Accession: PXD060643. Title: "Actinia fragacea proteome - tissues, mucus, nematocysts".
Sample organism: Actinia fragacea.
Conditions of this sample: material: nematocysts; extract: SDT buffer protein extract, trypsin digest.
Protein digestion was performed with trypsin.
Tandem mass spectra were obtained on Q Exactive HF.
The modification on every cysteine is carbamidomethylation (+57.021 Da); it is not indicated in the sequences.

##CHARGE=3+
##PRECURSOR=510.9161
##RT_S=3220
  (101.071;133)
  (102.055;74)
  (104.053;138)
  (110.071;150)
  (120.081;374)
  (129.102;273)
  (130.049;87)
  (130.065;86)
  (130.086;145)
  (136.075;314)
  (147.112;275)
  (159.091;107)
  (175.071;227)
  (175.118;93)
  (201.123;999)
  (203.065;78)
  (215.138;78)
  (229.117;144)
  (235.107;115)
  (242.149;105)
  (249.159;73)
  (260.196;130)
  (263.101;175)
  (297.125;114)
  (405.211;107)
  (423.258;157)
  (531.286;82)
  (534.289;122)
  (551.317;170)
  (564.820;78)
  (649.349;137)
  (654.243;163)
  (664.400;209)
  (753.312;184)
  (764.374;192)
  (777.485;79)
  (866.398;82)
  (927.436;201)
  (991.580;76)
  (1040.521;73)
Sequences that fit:
* DIFDLYDTSGKEK 0.99
Modifications: none | Elemental formula: C68H103N15O25 | Calculated monoisotopic mass: 1529.7250 Da | Precursor mass error: +1.0 ppm | Explained intensity: 53% | Backbone bonds with an ion: 6 of 12 | Protein match: Myosin-2 essential light chain-like (LOC116291873, A0A6P8HQL0) | Neutral mass: 1529.726 Da | Stretches of unproven order: D1-I2, F3-D4, T8-E12
Fragment assignments: a2 201.12, imm(F) 120.08, imm(Y) 136.08, y1 147.11, y1-H2O 129.10, y8 927.44, y7 764.37, int FD 263.10, y1-NH3 130.09, b2 229.12, y6 649.35, int FD-CO 235.11, imm(E) 102.06, y9 1040.52